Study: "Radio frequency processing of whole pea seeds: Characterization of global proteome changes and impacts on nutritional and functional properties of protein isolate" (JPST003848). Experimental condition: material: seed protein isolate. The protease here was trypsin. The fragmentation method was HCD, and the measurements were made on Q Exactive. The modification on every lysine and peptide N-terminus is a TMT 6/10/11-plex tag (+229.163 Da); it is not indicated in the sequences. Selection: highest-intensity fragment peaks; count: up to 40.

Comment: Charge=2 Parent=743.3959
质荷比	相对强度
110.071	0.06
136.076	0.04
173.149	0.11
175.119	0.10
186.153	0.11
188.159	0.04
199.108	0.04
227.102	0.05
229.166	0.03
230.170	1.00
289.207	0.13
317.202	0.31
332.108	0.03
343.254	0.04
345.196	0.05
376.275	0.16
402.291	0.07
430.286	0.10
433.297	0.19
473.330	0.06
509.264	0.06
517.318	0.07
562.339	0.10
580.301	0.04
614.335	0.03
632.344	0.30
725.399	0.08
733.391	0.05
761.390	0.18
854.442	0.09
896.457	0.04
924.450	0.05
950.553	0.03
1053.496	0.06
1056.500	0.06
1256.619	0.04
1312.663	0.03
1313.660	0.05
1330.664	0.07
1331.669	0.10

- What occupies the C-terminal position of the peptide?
  It is lysine (K).

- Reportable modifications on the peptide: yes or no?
  No modifications to list.

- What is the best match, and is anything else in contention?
  - SLSDEYEGK, very strong, 99%

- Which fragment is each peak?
  136.076 [immonium Y], 230.170 [intact tag], 289.207 [a1], 317.202 [b1], 332.108 [int SDE], 376.275 [y1], 402.291 [a2], 430.286 [b2], 433.297 [y2], 517.318 [b3], 562.339 [y3], 614.335 [b4-18], 632.344 [b4], 725.399 [y4], 733.391 [a5], 761.390 [b5], 854.442 [y5], 896.457 [a6], 924.450 [b6], 1053.496 [b7], 1056.500 [y7]